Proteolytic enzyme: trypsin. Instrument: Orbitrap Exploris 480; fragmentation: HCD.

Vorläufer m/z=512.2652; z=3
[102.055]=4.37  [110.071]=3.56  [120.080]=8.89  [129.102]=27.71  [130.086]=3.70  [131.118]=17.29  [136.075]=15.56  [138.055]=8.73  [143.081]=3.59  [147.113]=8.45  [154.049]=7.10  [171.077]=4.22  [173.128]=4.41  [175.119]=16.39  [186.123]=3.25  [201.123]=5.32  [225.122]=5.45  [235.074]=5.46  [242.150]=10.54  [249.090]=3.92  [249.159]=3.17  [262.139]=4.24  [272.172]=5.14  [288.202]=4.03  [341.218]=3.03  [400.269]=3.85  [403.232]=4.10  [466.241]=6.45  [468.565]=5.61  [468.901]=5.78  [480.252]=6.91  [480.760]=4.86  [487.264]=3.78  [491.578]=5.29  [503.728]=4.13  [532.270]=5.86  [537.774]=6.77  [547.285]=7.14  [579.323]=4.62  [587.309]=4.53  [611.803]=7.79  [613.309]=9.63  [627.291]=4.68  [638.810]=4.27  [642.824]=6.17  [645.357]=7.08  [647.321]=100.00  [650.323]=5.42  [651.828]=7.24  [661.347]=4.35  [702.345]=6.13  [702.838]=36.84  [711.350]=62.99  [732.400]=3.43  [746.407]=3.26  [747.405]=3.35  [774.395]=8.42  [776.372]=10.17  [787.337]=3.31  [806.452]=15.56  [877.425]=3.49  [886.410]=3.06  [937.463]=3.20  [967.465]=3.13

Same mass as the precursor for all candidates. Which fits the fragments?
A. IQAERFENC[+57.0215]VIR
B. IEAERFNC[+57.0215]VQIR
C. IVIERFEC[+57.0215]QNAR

Answer A: IQAERFENC[+57.0215]VIR.

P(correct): 0.99
Assigned peaks: 175.119 [y1], 288.202 [y2], 661.347 [y5], 937.463 [y7], 547.285 [y8²⁺], 611.803 [y9²⁺], 647.321 [y10²⁺], 711.350 [y11²⁺], 242.150 [b2], 638.810 [y10-NH3²⁺], 702.345 [y11-H2O²⁺], 702.838 [y11-NH3²⁺], 225.122 [b2-NH3], 102.055 [imm E], 120.080 [imm F]
Apparently also in the isolation window: SM[+15.9949]EVDGKEIEIDR (3+, m/z 512.91): 235.074 [b2], 403.232 [y3], 532.270 [y4], 645.357 [y5], 774.395 [y6]